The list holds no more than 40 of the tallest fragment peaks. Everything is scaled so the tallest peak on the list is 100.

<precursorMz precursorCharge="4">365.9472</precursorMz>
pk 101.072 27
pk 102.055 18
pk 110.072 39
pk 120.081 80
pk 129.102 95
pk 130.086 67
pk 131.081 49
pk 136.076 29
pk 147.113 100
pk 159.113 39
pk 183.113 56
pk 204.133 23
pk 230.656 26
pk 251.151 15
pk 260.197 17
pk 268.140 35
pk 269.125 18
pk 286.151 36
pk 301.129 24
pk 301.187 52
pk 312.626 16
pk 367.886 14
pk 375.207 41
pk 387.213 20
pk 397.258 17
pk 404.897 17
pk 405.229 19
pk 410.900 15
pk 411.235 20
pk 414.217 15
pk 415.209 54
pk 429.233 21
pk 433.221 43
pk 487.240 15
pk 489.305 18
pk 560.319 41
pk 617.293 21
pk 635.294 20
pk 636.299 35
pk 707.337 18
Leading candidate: ERFPGQSVYHIK
ID confidence: 0.99
Lower-ranked matches: none in contention
PTMs: none
Molecular formula: C67H101N19O18
Error: +1.7 ppm
Intensity explained: 61%
Backbone bonds with an ion: 6 of 11
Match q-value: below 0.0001
Protein: Ubiquitin carboxyl-terminal hydrolase MINDY-2 (Mindy2, Q6PDI6)
Location: 213-224
Stretches of unproven order: E1-R2, P4-V8
Ions assigned: 147.113 [y1], 260.197 [y2], 397.258 [y3], 560.319 [y4], 286.151 [b2], 433.221 [b3], 129.102 [y1-18], 130.086 [y1-17], 429.233 [y7-17^2+], 268.140 [b2-18], 269.125 [b2-17], 415.209 [b3-18], 102.055 [a1], 405.229 [a3], 251.151 [int(HI)], 301.129 [int(YH)], 414.217 [int(YHI)], 101.072 [Q immonium], 110.072 [H immonium], 120.081 [F immonium], 136.076 [Y immonium]

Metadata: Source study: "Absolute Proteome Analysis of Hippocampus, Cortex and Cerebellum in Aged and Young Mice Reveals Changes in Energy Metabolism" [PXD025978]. The sample originates from Mus musculus. Recorded for this sample: strain: C57BL/10J; extract: SDS lysate, MED FASP LysC and trypsin digest. Digested with trypsin. Data were collected with HCD fragmentation on Q Exactive HF.